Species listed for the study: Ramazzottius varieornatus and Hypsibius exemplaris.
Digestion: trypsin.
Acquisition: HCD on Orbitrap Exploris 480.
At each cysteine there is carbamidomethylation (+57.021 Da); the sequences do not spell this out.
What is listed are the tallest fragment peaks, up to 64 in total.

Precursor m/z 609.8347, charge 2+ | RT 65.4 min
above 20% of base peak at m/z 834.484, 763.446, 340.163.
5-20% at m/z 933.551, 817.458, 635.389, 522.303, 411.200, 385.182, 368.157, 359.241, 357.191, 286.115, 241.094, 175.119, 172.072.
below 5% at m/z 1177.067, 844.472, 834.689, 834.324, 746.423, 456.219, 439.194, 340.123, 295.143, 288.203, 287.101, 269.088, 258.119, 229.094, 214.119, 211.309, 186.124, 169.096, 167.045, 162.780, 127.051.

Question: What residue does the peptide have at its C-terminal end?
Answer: R = arginine.

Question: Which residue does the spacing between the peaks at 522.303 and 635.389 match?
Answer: Observed 113.086, residue mass 113.084, matched to leucine or isoleucine (L/I).

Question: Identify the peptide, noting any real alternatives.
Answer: GGGNVAQIYAIR (near certain)

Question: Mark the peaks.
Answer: 175.119 (y1) | 288.203 (y2) | 359.241 (y3) | 522.303 (y4) | 635.389 (y5) | 763.446 (y6) | 834.484 (y7) | 933.551 (y8) | 172.072 (b3) | 286.115 (b4) | 385.182 (b5) | 456.219 (b6) | 746.423 (y6-17) | 817.458 (y7-17) | 269.088 (b4-17) | 368.157 (b5-17) | 439.194 (b6-17) | 258.119 (a4) | 357.191 (a5) | 186.124 (internal NV-28) | 214.119 (internal NV) | 229.094 (internal GGN)